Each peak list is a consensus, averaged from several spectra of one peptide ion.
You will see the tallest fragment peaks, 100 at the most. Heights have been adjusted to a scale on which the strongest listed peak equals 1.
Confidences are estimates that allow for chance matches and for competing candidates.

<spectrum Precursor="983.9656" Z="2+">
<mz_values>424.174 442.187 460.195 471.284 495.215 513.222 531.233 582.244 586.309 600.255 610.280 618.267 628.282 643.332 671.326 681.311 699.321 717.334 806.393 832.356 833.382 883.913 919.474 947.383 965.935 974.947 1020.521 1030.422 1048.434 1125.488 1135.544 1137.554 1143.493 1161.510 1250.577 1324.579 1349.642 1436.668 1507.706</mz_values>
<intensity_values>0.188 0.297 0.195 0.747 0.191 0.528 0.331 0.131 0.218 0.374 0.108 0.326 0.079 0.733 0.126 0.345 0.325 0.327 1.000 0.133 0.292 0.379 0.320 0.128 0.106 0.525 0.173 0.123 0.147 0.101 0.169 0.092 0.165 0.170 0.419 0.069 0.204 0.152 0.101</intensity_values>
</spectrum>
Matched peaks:
806.393	y7
471.284	y4
643.332	y6
513.222	b6-H2O
974.947	precursor-H2O^2
1250.577	y11
883.913	y17^2
600.255	b7-H2O
531.233	b6
717.334	b8
618.267	b7
699.321	b8-H2O
919.474	y8
442.187	b5-H2O
833.382	y16^2
586.309	y5
1349.642	y12
460.195	b5
1020.521	y9
1161.510	b12
1135.544	y10
1143.493	b12-H2O
1436.668	y13
1048.434	b11
832.356	b9
947.383	b10
1030.422	b11-H2O
1507.706	y14
1324.579	b13
Putative peptide: EATGTASVDDTIYGDPVQK
Confidence in the match: confident, 99%
Modifications: none
Intensity explained: 86%
Stretches of unproven order: E1-A2, G4-T5, P16-K19

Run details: The biological material was derived from Zea mays. Fragmented by CID.